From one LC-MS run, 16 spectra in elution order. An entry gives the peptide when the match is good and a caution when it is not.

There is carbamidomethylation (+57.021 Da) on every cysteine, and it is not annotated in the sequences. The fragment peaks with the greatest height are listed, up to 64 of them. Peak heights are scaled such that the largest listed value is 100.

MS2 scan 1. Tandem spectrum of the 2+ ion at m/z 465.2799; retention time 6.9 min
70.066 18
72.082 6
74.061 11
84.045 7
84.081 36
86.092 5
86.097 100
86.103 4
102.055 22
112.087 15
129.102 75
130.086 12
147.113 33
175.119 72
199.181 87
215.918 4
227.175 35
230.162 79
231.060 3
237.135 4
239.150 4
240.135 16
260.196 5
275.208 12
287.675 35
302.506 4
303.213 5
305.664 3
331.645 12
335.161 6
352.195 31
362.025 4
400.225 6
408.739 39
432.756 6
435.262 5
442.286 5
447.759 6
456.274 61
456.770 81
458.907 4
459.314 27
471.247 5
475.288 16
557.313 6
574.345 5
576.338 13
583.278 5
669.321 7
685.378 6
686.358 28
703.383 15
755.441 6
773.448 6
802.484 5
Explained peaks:
84.05 E-H2O immonium
84.08 K-NH3 immonium
86.10 L/I immonium
102.06 E immonium
112.09 R-NH3 immonium
175.12 y1
199.18 a2
227.18 b2
287.68 y4 2+
352.20 y5 2+
400.23 y6-NH3 2+
408.74 y6 2+
442.29 y3-NH3
456.27 p-H2O 2+
456.77 p-NH3 2+
459.31 y3
471.25 b4
557.31 y4-NH3
574.35 y4
685.38 y5-H2O
686.36 y5-NH3
703.38 y5
755.44 b6
Sequence: LIEDKRR (confidence 98%)
Precursor error: -0.2 ppm
Cleavages seen: 5 of 6
Residues whose order the peaks leave open: K5-R6

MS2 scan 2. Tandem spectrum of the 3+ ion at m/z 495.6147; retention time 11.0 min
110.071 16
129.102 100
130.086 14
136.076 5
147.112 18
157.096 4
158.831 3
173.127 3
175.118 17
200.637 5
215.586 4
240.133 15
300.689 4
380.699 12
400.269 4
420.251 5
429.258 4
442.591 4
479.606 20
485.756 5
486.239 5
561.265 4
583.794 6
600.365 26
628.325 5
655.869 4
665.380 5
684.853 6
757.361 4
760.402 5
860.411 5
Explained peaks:
129.10 a2
130.09 y1-NH3
147.11 y1
157.10 b2
300.69 y5 2+
420.25 y7-H2O 2+
429.26 y7 2+
600.37 y5
628.33 b6
655.87 y11-H2O 2+
757.36 b7
Sequence: GVEKVDEKPEVKK (confidence 90%)
Precursor error: -1.6 ppm
Cleavages seen: 5 of 12
Residues whose order the peaks leave open: G1-V2, E3-D6, P9-K12

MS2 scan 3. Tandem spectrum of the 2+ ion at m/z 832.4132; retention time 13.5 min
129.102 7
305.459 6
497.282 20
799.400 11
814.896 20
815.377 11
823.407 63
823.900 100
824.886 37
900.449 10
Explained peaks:
497.28 y4
799.40 y7
823.41 p-H2O 2+
823.90 p-NH3 2+
900.45 y8
Sequence: QPSSLNHTSSQPQPR (confidence 60%)

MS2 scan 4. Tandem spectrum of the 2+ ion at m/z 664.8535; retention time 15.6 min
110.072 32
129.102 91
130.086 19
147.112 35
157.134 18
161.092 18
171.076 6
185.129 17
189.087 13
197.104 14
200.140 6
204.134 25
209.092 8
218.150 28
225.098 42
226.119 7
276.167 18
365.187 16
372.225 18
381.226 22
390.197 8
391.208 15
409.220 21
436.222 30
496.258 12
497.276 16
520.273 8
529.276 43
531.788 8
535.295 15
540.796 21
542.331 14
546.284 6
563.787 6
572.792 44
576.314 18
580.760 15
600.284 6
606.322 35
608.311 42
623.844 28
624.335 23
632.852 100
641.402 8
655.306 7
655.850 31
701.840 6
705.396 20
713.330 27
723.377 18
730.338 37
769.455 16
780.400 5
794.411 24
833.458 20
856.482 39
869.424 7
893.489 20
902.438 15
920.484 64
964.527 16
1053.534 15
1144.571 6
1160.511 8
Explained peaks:
110.07 H immonium
129.10 y1-H2O
130.09 y1-NH3
147.11 y1
157.13 a2
185.13 b2
197.10 internal SH-CO
200.14 y2-H2O
218.15 y2
225.10 internal SH
365.19 y3
372.23 y4-CH4SO
381.23 a4
391.21 b4-H2O
409.22 b4
436.22 y4
496.26 b5
497.28 y10-CH4SO 2+
520.27 y10-H2O 2+
529.28 y10 2+
535.30 y5
540.80 y11-CH4SO 2+
542.33 y6-CH4SO
563.79 y11-H2O 2+
572.79 y11 2+
576.31 y12-CH4SO 2+
606.32 y6
608.31 y12 2+
632.85 p-CH4SO 2+
641.40 y7-CH4SO
655.85 p-H2O 2+
705.40 y7
723.38 b7
769.46 y8-CH4SO
794.41 b8
833.46 y8
893.49 b9
920.48 y9
964.53 b10
1144.57 y11
Sequence: IASHSQVAVAM[Oxidation]AK (confidence 99%)
Precursor error: +0.5 ppm
Cleavages seen: 12 of 12
Residues whose order the peaks leave open: none

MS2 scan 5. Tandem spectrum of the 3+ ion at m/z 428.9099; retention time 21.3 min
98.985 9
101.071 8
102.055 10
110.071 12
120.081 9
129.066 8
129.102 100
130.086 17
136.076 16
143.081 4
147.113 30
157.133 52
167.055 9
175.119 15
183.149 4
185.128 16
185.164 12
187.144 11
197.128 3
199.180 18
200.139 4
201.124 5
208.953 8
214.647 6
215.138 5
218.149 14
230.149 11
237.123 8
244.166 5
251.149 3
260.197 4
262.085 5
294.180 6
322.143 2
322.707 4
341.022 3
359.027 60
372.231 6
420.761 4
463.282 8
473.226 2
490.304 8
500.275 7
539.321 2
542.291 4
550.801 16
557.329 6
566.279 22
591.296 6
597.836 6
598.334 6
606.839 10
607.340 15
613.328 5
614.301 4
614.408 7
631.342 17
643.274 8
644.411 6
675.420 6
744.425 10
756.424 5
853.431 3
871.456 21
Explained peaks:
101.07 Q immonium
102.06 E immonium
129.10 y1-H2O
130.09 y1-NH3
147.11 y1
157.13 a2
185.13 b2
200.14 y2-H2O
201.12 y2-NH3
214.65 y4 2+
218.15 y2
500.28 y9 2+
539.32 y5-H2O
542.29 y10-NH3 2+
550.80 y10 2+
557.33 y5
598.33 y11-H2O 2+
607.34 y11 2+
756.42 y7
853.43 y8-H2O
871.46 y8
Sequence: ALTKDAQEPLAK (confidence 99%)
Precursor error: -0.5 ppm
Cleavages seen: 9 of 11
Residues whose order the peaks leave open: A6-Q7, P9-L10

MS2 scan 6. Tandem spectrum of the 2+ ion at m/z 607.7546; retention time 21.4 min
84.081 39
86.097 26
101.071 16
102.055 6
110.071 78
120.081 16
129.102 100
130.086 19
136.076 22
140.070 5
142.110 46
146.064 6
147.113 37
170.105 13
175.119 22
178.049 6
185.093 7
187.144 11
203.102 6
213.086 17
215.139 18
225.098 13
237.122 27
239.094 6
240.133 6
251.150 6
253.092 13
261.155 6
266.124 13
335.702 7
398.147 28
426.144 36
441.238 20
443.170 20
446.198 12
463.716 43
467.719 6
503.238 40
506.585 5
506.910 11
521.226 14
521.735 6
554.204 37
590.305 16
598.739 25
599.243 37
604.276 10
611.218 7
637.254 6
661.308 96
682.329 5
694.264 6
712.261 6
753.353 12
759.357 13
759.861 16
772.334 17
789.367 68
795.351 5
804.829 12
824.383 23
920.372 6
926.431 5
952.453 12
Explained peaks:
101.07 Q immonium
110.07 H immonium
146.06 a1
175.12 y1
225.10 internal DH-CO
253.09 internal DH
266.12 internal HQ
398.15 a3
426.14 b3
463.72 y8 2+
503.24 y4
521.23 y9 2+
554.20 b4
599.24 p-NH3 2+
611.22 b5
661.31 y6
694.26 b6-H2O
712.26 b6
772.33 y7-NH3
789.37 y7
926.43 y8
Sequence: [Acetyl]-MDHQGTPCAR (confidence 99%)
Precursor error: -1.8 ppm
Cleavages seen: 7 of 9
Residues whose order the peaks leave open: P7-A9

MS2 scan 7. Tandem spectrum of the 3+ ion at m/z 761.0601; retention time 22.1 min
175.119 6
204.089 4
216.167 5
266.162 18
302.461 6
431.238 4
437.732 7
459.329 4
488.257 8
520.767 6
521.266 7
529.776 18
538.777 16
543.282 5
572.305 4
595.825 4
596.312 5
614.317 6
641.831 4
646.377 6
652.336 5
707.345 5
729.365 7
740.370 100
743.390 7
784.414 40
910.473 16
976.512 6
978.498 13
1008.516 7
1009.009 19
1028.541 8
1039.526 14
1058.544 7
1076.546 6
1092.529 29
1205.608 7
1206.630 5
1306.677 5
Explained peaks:
266.16 b2
437.73 b7 2+
459.33 y4
488.26 b8 2+
529.78 b9-H2O 2+
538.78 b9 2+
614.32 b5-H2O
652.34 b11 2+
976.51 y17-CH4SO 2+
978.50 y8
1008.52 y17 2+
1028.54 y9-CH4SO
1058.54 b9-H2O
1076.55 b9
1092.53 y9
1205.61 y10
1306.68 y11
Sequence: HKHTQELTTINEQM[Oxidation]DALKK (confidence 90%)
Precursor error: +2.3 ppm
Cleavages seen: 7 of 18
Residues whose order the peaks leave open: H1-K2, H3-L7, E12-D15, A16-K19

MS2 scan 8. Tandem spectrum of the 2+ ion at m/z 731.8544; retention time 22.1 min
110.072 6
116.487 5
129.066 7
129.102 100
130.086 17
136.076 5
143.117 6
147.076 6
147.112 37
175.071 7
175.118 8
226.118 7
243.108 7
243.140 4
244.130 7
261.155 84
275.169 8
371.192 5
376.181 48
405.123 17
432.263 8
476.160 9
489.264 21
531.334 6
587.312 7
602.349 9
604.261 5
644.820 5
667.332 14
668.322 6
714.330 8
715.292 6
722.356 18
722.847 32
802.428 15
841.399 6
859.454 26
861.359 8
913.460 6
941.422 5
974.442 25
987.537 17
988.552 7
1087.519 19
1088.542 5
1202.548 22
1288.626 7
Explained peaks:
129.10 y1-H2O
130.09 y1-NH3
147.08 a2
147.11 y1
175.07 b2
244.13 y2-NH3
261.16 y2
371.19 internal EQL
376.18 y3
405.12 b4
476.16 b5
489.26 y4
587.31 y10 2+
602.35 y5
604.26 b6
644.82 y11 2+
715.29 b7-H2O
722.85 p-H2O 2+
859.45 y7
861.36 b8
974.44 b9
987.54 y8
1087.52 b10
1202.55 b11
1288.63 y11
Sequence: SSDDAKEQLIDNK (confidence 99%)
Precursor error: -0.3 ppm
Cleavages seen: 10 of 12
Residues whose order the peaks leave open: E7-Q8

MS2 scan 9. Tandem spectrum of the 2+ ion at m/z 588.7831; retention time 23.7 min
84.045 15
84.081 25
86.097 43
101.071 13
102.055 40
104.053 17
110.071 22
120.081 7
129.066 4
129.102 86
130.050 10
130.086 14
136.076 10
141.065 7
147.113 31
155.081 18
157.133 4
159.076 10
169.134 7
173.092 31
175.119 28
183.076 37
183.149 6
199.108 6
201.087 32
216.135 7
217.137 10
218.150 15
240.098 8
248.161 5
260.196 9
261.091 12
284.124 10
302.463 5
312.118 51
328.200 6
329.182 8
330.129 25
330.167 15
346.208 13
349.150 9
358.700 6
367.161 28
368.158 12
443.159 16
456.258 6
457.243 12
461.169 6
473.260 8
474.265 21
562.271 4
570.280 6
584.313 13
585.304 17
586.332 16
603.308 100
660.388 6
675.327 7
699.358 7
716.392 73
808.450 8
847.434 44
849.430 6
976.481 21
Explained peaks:
84.05 E-H2O immonium
84.08 K-NH3 immonium
86.10 L/I immonium
101.07 Q immonium
102.06 a1
104.05 M immonium
129.10 y1-H2O
130.09 y1-NH3
147.11 y1
173.09 a2
183.08 b2-H2O
201.09 b2
218.15 y2
261.09 internal EM
312.12 b3-H2O
328.20 y3-H2O
329.18 y3-NH3
330.13 b3
346.21 y3
358.70 y6 2+
443.16 b4-H2O
456.26 y4-H2O
457.24 y4-NH3
461.17 b4
474.27 y4
585.30 y5-H2O
603.31 y5
716.39 y6
847.43 y7
976.48 y8
Sequence: EAEMIEQQAK (confidence 99%)
Precursor error: +2.0 ppm
Cleavages seen: 8 of 9
Residues whose order the peaks leave open: E1-A2

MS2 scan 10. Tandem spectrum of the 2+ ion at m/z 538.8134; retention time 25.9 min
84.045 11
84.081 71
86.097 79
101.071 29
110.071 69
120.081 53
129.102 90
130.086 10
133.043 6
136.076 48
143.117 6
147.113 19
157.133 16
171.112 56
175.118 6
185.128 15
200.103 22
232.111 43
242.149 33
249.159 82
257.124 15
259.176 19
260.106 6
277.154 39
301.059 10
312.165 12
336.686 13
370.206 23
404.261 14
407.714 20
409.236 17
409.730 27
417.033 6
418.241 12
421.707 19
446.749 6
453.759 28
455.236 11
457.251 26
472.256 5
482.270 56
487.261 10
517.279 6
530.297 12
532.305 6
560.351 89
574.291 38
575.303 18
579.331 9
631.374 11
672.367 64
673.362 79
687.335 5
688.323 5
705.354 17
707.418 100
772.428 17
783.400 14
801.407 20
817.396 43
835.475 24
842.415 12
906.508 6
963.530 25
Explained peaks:
84.05 Q-NH3 immonium
84.08 K-NH3 immonium
86.10 L/I immonium
101.07 Q immonium
120.08 F immonium
129.10 y1-H2O
130.09 y1-NH3
143.12 a2
147.11 y1
171.11 b2
200.10 internal AQ
242.15 b3
257.12 internal GAQ
370.21 b4
404.26 y3
409.24 y7-H2O 2+
409.73 y7-NH3 2+
418.24 y7 2+
453.76 y8 2+
457.25 b9-NH3 2+
482.27 y9 2+
517.28 b5
530.30 p-NH3 2+
560.35 y5
574.29 b6
673.36 b7
707.42 y6
835.48 y7
906.51 y8
963.53 y9
Sequence: LGAQFGVTRK (confidence 99%)
Precursor error: -1.5 ppm
Cleavages seen: 8 of 9
Residues whose order the peaks leave open: T8-R9

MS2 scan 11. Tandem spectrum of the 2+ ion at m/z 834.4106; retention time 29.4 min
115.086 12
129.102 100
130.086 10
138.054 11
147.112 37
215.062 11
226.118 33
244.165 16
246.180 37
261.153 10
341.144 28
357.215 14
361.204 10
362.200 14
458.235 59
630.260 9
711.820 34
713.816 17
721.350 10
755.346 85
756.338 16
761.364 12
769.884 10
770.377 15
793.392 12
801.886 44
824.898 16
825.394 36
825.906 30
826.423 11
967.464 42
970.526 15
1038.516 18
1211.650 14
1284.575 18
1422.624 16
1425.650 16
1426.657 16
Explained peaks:
129.10 y1-H2O
130.09 y1-NH3
147.11 y1
246.18 y2
357.22 b3
361.20 y3
711.82 b13 2+
713.82 y13 2+
761.36 b14 2+
770.38 y14 2+
825.39 p-H2O 2+
825.91 p-NH3 2+
1422.62 b13
1426.66 y13
Sequence: KIDSFGKDDVSDDVK (confidence 90%)
Precursor error: +1.0 ppm
Cleavages seen: 6 of 14
Residues whose order the peaks leave open: S4-D12

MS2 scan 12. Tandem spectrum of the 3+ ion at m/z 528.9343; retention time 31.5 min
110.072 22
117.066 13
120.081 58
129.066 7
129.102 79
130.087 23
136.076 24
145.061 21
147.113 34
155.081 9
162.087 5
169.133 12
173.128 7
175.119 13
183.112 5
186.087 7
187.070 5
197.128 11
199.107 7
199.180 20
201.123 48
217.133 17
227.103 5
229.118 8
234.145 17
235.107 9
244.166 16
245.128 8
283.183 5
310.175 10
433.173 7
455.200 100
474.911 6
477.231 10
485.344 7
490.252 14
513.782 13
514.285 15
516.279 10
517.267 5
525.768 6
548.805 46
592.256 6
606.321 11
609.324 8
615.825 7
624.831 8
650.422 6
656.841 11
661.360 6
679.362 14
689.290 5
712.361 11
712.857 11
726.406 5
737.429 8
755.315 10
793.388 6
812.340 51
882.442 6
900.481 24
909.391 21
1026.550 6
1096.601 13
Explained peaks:
117.07 a2
129.10 y1-H2O
130.09 y1-NH3
136.08 Y immonium
145.06 b2
147.11 y1
310.18 y2
548.81 y9 2+
606.32 y10 2+
609.32 y5
656.84 y11 2+
712.36 y12-NH3 2+
712.86 y12-NH3 2+ M+1
900.48 y7
1096.60 y9
Sequence: SGQTDPVYKEGIYK (confidence 99%)
Precursor error: -1.3 ppm
Cleavages seen: 8 of 13
Residues whose order the peaks leave open: S1-G2, P6-V7, Y8-K9, E10-I12
Probable second peptide in the scan: FPGYDNESK, 2+, precursor 528.73. Ions: y2 234.15, b2 245.13, y4 477.23, y5 592.26, y6 755.32, y7 812.34, y8 909.39

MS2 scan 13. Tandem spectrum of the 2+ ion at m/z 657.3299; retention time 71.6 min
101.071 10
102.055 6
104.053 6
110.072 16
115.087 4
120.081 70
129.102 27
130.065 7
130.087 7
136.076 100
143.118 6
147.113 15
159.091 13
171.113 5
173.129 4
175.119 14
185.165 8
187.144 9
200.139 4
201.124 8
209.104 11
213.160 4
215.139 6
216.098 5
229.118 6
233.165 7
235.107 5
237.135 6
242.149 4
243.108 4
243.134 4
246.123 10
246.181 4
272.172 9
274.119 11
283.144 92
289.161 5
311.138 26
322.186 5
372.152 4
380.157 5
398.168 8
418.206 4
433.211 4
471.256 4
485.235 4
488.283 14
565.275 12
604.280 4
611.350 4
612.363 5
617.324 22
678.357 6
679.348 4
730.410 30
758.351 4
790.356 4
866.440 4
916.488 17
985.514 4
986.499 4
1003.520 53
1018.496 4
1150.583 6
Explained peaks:
101.07 Q immonium
102.06 E immonium
120.08 F immonium
129.10 y1-H2O
130.09 y1-NH3
136.08 Y immonium
147.11 y1
159.09 W immonium
215.14 internal LE-CO
235.11 internal FS
243.11 internal NQ
243.13 internal LE
246.12 internal SW-CO
246.18 y2
274.12 internal SW
283.14 a2
311.14 b2
372.15 internal ENQ
380.16 b3-H2O
398.17 b3
471.26 y4-NH3
485.24 internal LENQ
488.28 y4
617.32 y5
730.41 y6
916.49 y7
985.51 y8-H2O
986.50 y8-NH3
1003.52 y8
1150.58 y9
Sequence: YFSWLENQVK (confidence 99%)
Precursor error: +0.0 ppm
Cleavages seen: 8 of 9
Residues whose order the peaks leave open: N7-Q8

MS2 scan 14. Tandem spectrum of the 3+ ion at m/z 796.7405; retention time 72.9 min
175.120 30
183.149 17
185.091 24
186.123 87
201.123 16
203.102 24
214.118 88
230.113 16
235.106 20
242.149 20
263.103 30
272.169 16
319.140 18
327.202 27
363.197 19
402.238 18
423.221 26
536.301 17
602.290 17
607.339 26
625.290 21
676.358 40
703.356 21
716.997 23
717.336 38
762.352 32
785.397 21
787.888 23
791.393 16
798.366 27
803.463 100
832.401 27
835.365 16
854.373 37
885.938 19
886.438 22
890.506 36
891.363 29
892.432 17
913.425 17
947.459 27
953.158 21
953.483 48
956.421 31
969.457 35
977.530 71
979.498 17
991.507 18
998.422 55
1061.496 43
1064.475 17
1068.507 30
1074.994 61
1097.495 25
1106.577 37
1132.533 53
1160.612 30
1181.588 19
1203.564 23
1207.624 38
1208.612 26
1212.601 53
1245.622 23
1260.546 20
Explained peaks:
214.12 b4-H2O 2+
402.24 y7 2+
423.22 y3
536.30 y4
607.34 y5
791.39 b7
803.46 y7
890.51 y8
977.53 y9
1068.51 b10
1106.58 y10
1181.59 b11
1207.62 y11
Sequence: SKTQFAQGYGLTESSPVALFEK (confidence 90%)
Precursor error: -0.5 ppm
Cleavages seen: 10 of 21
Residues whose order the peaks leave open: S1-Q7, G8-G10, P16-V17, F20-K22

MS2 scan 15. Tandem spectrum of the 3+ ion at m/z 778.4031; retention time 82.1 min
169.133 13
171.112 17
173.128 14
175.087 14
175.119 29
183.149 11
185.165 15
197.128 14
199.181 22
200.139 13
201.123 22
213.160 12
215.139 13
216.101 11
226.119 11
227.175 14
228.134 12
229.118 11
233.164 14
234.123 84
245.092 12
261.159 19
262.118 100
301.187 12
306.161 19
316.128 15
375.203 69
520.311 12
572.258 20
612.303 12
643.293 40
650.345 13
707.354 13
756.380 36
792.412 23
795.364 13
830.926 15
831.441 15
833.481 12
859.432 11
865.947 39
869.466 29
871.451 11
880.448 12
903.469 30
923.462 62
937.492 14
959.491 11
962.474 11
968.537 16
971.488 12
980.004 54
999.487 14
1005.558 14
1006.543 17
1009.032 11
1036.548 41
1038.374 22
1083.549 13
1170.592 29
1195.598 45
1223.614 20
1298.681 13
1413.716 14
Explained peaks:
171.11 internal GI
175.12 y1
185.17 internal VL-CO
199.18 internal LI-CO
201.12 internal ID-CO
213.16 internal VL
227.18 internal LI
229.12 internal ID
233.16 internal FL-CO
234.12 a2
245.09 b2-NH3
261.16 internal FL
262.12 b2
306.16 y2
375.20 b3
572.26 y4
643.29 y5
707.35 y12 2+
756.38 y6
792.41 y14 2+
865.95 y15 2+
869.47 y7
903.47 b8-NH3
923.46 y16 2+
968.54 y8
971.49 y17-NH3 2+
980.00 y17 2+
1036.55 y18 2+
1083.55 y9
1170.59 y10
1298.68 y11
1413.72 y12
Sequence: NFLIDFGIDKSDVLLAHEMR (confidence 99%)
Precursor error: -0.5 ppm
Cleavages seen: 16 of 19
Residues whose order the peaks leave open: N1-F2, G7-I8, H17-E18

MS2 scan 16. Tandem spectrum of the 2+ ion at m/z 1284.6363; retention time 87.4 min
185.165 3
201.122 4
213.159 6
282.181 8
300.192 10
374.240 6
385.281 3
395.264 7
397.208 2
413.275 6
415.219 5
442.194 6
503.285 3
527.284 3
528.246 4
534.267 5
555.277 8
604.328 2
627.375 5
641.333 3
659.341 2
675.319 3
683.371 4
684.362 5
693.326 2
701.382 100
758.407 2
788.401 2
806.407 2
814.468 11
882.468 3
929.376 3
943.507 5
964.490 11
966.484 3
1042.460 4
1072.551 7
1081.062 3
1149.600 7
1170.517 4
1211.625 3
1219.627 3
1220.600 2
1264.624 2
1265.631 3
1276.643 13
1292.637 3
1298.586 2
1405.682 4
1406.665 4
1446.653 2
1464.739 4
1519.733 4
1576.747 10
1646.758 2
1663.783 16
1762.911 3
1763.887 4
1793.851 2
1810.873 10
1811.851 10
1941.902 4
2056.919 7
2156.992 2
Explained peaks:
185.17 a2
201.12 internal SL
213.16 b2
282.18 b3-H2O
300.19 b3
374.24 y3
385.28 a4
395.26 b4-H2O
413.28 b4
415.22 internal SLVD
442.19 internal PTEN
503.29 y4
555.28 internal PTENI
604.33 y5
627.38 b6
683.37 y6-H2O
684.36 y6-NH3
701.38 y6
758.41 b7
814.47 y7
943.51 y8
1072.55 y9
1219.63 y10
1264.62 a12
1265.63 a12 M+1
1276.64 y11
1292.64 b12
1405.68 y12
1519.73 y13
1576.75 y14
1646.76 y15-NH3
1663.78 y15
1793.85 y16-NH3
1810.87 y16
1941.90 y17
2056.92 y18
Sequence: LVSLVDMFSGNEGFEEIPTENIK (confidence 99%)
Precursor error: +4.5 ppm
Cleavages seen: 19 of 22
Residues whose order the peaks leave open: L1-V2, N21-K23

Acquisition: Sample from Nasonia vitripennis. The sample was digested using trypsin. Recorded on Q Exactive HF.